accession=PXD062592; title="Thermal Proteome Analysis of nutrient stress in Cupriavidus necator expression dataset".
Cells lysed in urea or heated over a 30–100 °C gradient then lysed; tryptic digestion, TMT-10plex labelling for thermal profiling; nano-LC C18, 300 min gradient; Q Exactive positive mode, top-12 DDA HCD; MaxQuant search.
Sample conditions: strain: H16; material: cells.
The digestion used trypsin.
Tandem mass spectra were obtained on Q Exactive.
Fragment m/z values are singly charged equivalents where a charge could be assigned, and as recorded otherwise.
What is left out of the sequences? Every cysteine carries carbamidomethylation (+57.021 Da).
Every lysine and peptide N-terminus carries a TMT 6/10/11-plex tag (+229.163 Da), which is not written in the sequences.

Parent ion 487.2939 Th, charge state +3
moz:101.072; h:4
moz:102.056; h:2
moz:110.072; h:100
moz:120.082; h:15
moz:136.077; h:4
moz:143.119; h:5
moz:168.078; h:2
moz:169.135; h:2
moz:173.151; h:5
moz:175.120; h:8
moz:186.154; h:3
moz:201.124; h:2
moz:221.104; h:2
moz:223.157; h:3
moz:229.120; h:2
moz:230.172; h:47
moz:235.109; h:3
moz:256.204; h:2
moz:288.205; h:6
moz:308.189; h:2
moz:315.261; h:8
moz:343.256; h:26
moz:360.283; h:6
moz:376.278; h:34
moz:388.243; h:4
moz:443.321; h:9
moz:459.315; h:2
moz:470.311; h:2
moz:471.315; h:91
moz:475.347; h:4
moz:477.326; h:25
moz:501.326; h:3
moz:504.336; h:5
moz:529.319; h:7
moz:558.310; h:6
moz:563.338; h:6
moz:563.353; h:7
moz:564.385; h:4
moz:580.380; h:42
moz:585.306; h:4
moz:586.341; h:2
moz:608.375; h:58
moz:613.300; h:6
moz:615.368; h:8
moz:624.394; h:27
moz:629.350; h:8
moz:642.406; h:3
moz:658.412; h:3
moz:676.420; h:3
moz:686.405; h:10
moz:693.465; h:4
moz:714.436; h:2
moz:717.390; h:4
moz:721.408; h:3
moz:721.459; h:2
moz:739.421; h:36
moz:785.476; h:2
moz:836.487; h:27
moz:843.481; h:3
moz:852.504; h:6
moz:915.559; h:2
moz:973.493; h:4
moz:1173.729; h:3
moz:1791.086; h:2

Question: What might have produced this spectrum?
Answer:
1) LQHIDFTK, probability 99%

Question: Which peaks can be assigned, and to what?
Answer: 101.072: immonium Q, 110.072: immonium H, 120.082: immonium F, 201.124: int ID-CO, 229.120: int ID, 230.172: whole tag, 315.261: a1, 343.256: b1, 376.278: y1, 443.321: a2, 459.315: y2-H2O, 471.315: b2, 477.326: y2, 580.380: a3, 608.375: b3, 624.394: y3, 693.465: a4, 721.408: y4-H2O, 721.459: b4, 739.421: y4, 836.487: b5, 852.504: y5

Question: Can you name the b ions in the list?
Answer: b1, b2, b3, b4 and b5.

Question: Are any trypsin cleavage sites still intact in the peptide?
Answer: Count: 0.

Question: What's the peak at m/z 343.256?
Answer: m/z 343.256 is labelled b1, which refers to the first residue (L), charge 1+.

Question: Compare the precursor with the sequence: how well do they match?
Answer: Theory gives m/z 487.2940; the error is then -0.1 ppm.